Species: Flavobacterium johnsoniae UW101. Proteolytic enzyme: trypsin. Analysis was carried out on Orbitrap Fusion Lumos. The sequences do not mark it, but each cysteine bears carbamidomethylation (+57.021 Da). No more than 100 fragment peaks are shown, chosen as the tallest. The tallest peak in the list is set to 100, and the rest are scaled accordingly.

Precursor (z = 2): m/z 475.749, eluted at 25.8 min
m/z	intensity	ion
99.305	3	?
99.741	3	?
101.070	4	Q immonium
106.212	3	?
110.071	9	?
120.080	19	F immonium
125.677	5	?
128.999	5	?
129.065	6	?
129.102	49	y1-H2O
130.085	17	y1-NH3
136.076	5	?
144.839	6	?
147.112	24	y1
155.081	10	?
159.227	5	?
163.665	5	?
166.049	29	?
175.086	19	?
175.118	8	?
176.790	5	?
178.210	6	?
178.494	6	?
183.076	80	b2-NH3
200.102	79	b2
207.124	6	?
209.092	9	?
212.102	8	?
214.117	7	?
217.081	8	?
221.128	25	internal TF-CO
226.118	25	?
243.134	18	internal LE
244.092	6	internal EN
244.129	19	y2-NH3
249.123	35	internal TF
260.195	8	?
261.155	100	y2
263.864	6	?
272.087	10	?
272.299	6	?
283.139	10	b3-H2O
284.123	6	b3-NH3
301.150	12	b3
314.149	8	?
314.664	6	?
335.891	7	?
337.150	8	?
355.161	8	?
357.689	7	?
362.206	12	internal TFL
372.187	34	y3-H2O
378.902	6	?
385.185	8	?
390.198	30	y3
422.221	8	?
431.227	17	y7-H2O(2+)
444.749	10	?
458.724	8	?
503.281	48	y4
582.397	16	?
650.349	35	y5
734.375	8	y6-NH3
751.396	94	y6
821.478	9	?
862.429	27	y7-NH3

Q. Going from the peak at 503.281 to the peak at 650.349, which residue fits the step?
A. Here the gap is 147.068, a match for phenylalanine (F) with its residue mass of 147.068.

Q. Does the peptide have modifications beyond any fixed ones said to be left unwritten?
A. No reportable modification.

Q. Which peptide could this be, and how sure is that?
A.
1. AQTFLENK (very high, 99%)

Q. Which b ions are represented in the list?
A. b2 and b3.

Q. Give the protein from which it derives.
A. Glucosamine-6-phosphate deaminase (Fjoh_2381, A5FHB8), residues 436 to 443.

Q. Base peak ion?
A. It is y2 at m/z 261.155: the last 2 residues (NK), charge 1+.